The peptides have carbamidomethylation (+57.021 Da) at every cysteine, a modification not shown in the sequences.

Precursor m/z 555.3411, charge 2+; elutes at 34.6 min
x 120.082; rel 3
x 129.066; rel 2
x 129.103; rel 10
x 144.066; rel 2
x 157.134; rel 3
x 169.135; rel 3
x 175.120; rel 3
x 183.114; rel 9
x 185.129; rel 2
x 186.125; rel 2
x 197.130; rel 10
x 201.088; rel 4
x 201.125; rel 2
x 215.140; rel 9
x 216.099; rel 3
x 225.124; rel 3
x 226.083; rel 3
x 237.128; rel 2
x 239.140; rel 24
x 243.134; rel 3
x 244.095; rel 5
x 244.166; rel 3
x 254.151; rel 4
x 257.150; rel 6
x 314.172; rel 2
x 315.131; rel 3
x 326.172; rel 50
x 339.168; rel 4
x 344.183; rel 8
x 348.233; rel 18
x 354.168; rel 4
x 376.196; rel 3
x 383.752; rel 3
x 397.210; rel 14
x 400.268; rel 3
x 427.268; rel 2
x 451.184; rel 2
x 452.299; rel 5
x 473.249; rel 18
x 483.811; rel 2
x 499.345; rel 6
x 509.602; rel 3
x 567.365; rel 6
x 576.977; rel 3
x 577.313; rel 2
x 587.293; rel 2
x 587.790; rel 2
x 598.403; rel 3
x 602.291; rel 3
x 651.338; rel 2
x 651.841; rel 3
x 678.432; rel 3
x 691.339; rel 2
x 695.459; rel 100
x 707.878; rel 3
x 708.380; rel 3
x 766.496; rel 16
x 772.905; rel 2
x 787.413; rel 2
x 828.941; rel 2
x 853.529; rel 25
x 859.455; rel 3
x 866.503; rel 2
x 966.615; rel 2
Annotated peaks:
y6 695.459
b3-H2O 326.172
y8 853.529
b2-H2O 239.140
y6^2+ 348.233
y7 766.496
b4-H2O 397.210
int(PV) 197.130
y1-H2O 129.103
int(IS-H2O) 183.114
b3 344.183
b2 257.150
int(PVVR) 452.299
y5 598.403
y3 400.268
y7^2+ 383.752
int(PV-CO) 169.135
y2 244.166
y6-NH3 678.432
y8^2+ 427.268
int(IS) 201.125
y9^2+ 483.811
b1 144.066
y9 966.615
Best candidate: [Acetyl]-TISAPVVRPK
Confidence in the match: 99%
Mods: acetylation on the N-terminus
Chemical formula: C50H88N14O14
Monoisotopic mass: 1108.6604 Da
Error: +6.5 ppm
Explained intensity: 71%
Backbone bonds with an ion: 7 of 9
Protein match: Protein Mdm4 (MDM4, O15151)
Position in protein: 365-374
Precursor neutral mass: 1108.668 Da

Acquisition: Material from Homo sapiens was analysed. The digestion used trypsin. Acquired with HCD fragmentation.